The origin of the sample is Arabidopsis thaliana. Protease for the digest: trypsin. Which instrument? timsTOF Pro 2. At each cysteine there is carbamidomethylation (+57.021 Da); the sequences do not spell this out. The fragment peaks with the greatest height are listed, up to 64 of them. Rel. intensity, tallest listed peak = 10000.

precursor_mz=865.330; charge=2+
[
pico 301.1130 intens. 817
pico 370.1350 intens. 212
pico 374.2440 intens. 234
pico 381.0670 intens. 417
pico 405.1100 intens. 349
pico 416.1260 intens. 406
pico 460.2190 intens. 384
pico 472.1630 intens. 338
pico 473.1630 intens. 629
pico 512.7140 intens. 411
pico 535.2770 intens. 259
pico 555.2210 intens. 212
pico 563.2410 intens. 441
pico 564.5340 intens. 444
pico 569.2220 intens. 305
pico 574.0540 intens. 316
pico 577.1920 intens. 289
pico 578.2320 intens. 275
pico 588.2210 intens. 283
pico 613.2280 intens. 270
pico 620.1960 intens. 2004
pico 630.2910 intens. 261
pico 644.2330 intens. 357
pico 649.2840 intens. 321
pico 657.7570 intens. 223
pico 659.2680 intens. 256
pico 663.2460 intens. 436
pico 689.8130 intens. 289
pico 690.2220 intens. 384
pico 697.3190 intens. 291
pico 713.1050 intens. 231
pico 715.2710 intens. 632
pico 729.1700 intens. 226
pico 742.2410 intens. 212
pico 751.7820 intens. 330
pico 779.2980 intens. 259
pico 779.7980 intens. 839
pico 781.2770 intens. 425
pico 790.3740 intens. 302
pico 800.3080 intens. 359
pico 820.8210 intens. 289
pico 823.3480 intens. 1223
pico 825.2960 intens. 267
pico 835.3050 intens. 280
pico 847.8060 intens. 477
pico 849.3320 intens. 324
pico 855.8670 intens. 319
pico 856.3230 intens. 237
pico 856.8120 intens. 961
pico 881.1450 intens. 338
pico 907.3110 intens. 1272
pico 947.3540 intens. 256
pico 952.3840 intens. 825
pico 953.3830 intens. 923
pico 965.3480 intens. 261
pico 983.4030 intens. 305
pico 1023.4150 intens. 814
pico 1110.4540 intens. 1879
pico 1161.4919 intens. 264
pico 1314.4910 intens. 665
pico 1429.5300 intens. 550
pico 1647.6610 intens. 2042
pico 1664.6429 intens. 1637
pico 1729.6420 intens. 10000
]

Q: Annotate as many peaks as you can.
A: {"b4": 301.1130, "y3": 374.2440, "b6": 473.1630, "b7": 620.1960, "y11^2": 657.7570, "y12^2": 715.2710, "y14^2": 779.2980, "y6": 823.3480, "precursor-H2O^2": 856.3230, "precursor-NH3^2": 856.8120, "b10": 907.3110, "y7": 952.3840, "y7 isotope": 953.3830, "y8": 1023.4150, "y9": 1110.4540, "y11": 1314.4910, "y12": 1429.5300, "precursor": 1729.6420}

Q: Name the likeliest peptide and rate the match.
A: DGGADGM[Oxidation]SAECECNIK 99%

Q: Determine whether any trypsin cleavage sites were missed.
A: The peptide contains none.

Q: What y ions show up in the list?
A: y3, y6, y7, y8, y9, y11, y12 and y14.